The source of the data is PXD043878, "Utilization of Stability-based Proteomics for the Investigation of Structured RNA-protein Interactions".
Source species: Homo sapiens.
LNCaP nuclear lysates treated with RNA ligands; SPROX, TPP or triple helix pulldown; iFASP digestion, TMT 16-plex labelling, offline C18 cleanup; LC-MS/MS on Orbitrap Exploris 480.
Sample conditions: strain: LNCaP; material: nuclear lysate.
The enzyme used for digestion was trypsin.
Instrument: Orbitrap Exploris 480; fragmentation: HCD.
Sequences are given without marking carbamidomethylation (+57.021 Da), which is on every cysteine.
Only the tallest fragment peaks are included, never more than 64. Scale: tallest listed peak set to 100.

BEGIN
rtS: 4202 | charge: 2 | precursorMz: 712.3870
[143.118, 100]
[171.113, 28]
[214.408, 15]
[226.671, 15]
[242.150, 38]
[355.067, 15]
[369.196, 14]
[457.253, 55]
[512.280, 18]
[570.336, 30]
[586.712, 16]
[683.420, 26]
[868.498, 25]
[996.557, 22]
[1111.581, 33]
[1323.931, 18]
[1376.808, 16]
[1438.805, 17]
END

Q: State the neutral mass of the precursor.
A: Evaluating 2 × (m/z − 1.00728) gives 1422.759 Da.

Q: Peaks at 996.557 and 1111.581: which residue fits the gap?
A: Peak-to-peak difference 115.024; matches aspartate (D), residue mass 115.027.

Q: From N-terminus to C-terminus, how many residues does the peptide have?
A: 15 amino acid residues.

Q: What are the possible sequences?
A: GIAADGANALLPANR
Reliability: 99%

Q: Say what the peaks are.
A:
143.12  a2
457.25  y4
242.15  b3
1111.58  y11
570.34  y5
171.11  b2
683.42  y6
868.50  y8
996.56  y10

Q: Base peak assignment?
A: Identity of m/z 143.118: a2 - the first 2 residues (GI), charge 1+, minus CO.